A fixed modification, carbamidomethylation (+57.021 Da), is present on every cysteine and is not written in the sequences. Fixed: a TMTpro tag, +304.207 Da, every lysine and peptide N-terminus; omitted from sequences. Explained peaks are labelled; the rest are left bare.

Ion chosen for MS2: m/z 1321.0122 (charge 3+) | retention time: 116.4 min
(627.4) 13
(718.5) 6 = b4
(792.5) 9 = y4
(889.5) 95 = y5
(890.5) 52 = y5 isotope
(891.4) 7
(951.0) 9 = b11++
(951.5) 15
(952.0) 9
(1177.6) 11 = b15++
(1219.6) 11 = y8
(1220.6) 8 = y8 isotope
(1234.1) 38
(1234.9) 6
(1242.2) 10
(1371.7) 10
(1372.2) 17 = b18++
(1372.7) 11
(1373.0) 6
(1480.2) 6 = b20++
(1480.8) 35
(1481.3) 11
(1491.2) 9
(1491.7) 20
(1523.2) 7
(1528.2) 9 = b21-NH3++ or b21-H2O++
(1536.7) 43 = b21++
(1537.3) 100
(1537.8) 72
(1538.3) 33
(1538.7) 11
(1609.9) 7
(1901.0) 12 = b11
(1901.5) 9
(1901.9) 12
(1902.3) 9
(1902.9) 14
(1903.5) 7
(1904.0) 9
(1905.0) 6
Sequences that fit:
* NSPDTNKYEGWPELLEMEGCLPPKPF (prob. 90%)
Molecular formula: C161[13C]21H277N35[15N]6O52S2
Calculated mass: 3960.0259 Da
Mass error: -2.8 ppm
Explained intensity: 37%
Bond coverage: 7 of 25
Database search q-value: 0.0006
Stretches of unproven order: N1-D4, T5-W11, P12-L15, E16-E18, G19-C20, P23-F26

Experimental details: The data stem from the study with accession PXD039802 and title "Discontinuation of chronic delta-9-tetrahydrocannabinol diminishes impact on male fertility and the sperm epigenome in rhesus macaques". Organism of origin: Macaca mulatta. The sample: run type: fraction series; material: seminal fluid; mixed conditions: pre-THC, moderate THC, heavy THC and post-discontinuation samples plus pooled reference. The sample was digested using trypsin. Instrument of acquisition: Orbitrap Fusion. Fragment tolerance: 0.5 m/z.